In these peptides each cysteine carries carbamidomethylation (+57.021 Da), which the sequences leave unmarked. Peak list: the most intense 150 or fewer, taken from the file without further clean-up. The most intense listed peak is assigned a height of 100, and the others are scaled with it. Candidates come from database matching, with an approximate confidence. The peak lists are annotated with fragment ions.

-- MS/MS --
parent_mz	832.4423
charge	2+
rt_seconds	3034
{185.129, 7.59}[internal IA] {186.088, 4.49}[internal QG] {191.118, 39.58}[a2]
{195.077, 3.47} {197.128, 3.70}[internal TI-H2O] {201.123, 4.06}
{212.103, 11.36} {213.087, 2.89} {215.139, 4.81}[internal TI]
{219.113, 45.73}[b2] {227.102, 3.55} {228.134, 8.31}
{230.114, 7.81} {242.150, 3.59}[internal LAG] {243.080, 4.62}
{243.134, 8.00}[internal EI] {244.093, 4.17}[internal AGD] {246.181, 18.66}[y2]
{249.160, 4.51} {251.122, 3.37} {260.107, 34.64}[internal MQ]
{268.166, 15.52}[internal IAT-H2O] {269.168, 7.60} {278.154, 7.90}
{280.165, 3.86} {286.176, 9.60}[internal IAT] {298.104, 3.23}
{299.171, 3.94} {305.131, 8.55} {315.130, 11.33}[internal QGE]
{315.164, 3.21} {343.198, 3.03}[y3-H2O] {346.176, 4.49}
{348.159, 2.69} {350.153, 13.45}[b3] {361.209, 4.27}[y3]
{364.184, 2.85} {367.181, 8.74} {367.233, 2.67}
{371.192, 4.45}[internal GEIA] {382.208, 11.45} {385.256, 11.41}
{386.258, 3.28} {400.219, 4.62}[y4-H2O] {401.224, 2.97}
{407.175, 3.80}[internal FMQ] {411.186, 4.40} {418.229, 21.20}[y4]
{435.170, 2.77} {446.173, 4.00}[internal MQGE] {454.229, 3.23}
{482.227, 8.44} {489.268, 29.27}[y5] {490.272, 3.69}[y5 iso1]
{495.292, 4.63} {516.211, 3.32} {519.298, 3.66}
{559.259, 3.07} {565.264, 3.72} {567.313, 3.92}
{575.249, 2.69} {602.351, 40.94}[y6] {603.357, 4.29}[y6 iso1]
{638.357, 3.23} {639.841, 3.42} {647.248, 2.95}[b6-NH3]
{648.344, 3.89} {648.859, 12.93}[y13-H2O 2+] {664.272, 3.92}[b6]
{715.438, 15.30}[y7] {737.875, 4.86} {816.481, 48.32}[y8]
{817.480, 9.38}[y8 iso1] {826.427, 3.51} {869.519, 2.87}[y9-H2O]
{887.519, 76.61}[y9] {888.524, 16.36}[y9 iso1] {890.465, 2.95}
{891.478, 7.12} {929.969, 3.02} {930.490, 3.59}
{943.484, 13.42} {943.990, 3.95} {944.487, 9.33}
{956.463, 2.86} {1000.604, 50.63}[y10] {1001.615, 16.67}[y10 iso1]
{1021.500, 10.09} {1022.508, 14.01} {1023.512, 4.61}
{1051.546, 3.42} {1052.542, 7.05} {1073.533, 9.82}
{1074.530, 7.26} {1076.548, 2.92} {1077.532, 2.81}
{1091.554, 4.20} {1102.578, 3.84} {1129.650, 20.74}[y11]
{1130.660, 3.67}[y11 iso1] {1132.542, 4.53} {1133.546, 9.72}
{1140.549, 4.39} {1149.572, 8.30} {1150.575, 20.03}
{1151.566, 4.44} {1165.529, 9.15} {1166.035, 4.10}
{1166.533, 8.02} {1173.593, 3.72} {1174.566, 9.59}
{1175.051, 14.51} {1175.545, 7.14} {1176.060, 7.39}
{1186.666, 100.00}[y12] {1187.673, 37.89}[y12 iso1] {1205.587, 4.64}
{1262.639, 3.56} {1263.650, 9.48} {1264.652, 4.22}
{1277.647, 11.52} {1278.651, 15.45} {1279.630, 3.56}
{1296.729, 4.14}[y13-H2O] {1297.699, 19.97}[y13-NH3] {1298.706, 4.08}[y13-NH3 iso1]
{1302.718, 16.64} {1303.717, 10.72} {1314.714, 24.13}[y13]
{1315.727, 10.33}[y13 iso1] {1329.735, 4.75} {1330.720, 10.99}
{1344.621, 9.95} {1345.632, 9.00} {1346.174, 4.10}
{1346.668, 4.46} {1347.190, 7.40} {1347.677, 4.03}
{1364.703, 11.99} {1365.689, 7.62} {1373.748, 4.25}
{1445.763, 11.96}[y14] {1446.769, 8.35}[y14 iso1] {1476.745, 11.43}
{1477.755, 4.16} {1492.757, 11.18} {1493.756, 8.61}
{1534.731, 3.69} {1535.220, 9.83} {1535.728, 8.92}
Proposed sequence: AFMQGEIATILAGDVK
Assignment confidence: 0.99
Elemental formula: C74H122N18O23S; Bonds covered: 13 of 15; Order taken from the database: A1-F2, V15-K16

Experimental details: The sample was sourced from Homo sapiens. The sample: run type: fraction series; material: cell lysate tryptic digest; method: 2D SCX-RP UHPLC-MS/MS, short gradients; fraction: SCX 10 mM salt step. The technique used to fragment the peptides was HCD.